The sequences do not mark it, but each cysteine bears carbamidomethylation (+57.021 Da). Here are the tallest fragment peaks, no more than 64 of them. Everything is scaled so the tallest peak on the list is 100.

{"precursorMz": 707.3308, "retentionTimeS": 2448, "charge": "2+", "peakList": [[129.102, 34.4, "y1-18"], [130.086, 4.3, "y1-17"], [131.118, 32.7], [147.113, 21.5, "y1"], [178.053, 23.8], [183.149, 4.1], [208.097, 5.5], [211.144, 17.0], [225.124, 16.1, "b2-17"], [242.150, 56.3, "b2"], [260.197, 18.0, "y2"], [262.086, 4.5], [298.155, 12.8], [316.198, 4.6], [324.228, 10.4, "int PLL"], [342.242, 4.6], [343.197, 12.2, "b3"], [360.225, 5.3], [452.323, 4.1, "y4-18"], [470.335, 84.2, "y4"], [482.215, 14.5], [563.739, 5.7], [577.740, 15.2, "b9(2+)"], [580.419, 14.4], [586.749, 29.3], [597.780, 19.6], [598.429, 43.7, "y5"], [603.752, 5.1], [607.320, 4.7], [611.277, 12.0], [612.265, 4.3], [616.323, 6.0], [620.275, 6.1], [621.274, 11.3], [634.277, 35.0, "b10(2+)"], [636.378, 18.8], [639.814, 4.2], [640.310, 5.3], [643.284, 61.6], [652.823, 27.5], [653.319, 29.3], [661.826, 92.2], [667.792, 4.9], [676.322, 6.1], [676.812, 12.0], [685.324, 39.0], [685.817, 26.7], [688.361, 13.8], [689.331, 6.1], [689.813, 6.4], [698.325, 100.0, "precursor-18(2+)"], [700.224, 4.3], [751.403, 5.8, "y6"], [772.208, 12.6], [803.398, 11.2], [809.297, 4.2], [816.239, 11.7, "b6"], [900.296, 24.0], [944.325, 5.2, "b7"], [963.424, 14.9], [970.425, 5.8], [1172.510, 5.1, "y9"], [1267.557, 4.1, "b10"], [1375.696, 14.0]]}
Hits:
#1 LQTCCDKPLLK with a calcium ion in place of two protons (+37.947 Da); the site is not settled, probability 90%
Protein's organism: Mus musculus
Neutral mass: 1412.647 Da

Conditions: Organisms in this study: Homo sapiens and Mus musculus. Experimental condition: material: cerebrospinal fluid. The enzyme used for digestion was trypsin. Fragment spectra were generated by HCD and measured on Q Exactive.